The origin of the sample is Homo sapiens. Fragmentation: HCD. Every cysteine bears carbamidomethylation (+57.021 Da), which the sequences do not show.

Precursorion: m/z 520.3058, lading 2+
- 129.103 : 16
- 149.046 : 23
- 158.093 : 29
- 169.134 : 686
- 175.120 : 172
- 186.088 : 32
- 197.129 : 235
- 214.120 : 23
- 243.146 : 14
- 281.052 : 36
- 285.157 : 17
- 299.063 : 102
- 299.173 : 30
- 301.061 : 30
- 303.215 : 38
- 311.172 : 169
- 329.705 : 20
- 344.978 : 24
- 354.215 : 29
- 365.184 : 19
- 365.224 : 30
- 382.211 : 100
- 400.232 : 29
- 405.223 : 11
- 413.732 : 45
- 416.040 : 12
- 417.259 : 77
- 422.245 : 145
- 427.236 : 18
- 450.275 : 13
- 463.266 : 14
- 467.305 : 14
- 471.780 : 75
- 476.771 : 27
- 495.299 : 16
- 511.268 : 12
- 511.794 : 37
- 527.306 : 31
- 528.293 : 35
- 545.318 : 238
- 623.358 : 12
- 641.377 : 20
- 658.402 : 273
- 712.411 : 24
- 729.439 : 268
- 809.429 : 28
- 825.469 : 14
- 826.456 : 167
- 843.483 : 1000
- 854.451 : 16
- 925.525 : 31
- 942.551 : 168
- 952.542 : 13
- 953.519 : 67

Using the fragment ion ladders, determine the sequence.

The neutral mass of the precursor (m/z 520.3058, 2+) is 1038.597 Da.

Take water plus a proton (19.018) as the start and read the y series from the C-terminus:
y1 175.120: +156.102 = R
y2 303.215: +128.095 = K
y3 417.259: +114.044 = N
y4 545.318: +128.059 = Q
y5 658.402: +113.084 = L/I
y6 729.439: +71.037 = A
y7 843.483: +114.044 = N
y8 942.551: +99.068 = V
Gap between the last y ion and the whole peptide (MH+): 97.05 = P

The b ladder begins at 1.007 (a proton) and is read from the N-terminus:
b2 197.129: +196.122 = perhaps P + V (order unknown)
b3 311.172: +114.043 = N
b4 382.211: +71.039 = A
b5 495.299: +113.088 = L/I
b6 623.358: +128.059 = Q
The whole peptide (MH+ - H2O) lies 398.24 above the last b ion, matching an unassigned stretch

The matching sequence is PVNALQNKR, which has a calculated mass of 1038.593 Da. Note that the steps do not separate L from I.

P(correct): 99%
What each peak is:
- 175.12: y1
- 303.22: y2
- 417.26: y3
- 545.32: y4
- 658.40: y5
- 329.71: y5^2
- 729.44: y6
- 365.22: y6^2
- 843.48: y7
- 422.25: y7^2
- 942.55: y8
- 471.78: y8^2
- 197.13: b2
- 311.17: b3
- 382.21: b4
- 495.30: b5
- 623.36: b6
- 158.09: y1-17
- 400.23: y3-17
- 527.31: y4-18
- 528.29: y4-17
- 641.38: y5-17
- 712.41: y6-17
- 826.46: y7-17
- 413.73: y7-17^2
- 925.53: y8-17
- 463.27: y8-17^2
- 365.18: b4-17
- 169.13: a2
- 354.22: a4
- 511.79: parent-17^2
- 186.09: internal-NA
- 214.12: internal-VN
- 243.15: internal-NK
- 285.16: internal-VNA
- 299.17: internal-NAL